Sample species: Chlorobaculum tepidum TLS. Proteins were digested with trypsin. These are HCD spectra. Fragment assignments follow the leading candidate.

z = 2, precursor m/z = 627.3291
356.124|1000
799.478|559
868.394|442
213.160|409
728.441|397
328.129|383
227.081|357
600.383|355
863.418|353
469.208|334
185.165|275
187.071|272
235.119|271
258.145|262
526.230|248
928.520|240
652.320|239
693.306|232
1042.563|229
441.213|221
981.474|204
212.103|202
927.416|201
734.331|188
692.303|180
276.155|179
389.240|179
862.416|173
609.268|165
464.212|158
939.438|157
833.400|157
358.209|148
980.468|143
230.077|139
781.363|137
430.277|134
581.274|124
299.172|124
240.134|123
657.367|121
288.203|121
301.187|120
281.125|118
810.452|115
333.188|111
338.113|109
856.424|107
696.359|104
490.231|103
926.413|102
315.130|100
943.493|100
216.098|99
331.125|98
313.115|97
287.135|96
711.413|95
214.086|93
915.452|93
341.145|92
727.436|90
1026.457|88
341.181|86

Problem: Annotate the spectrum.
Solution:
- 212.103: b3
- 288.203: y2
- 299.172: internal QGL
- 315.130: internal NEA
- 341.145: internal PNE
- 430.277: y4
- 526.230: b6
- 600.383: y6
- 711.413: y7-NH3
- 728.441: y7
- 799.478: y8
- 928.520: y9
- 1042.563: y10

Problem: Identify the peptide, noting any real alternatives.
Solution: {"GGPNEAQGLAAIR": "90%"}
Further peaks fit a co-eluting peptide: EGSISEWQYR [z=2] - b2 187.071, y4 652.320, y5 781.363, y6 868.394, y7 981.474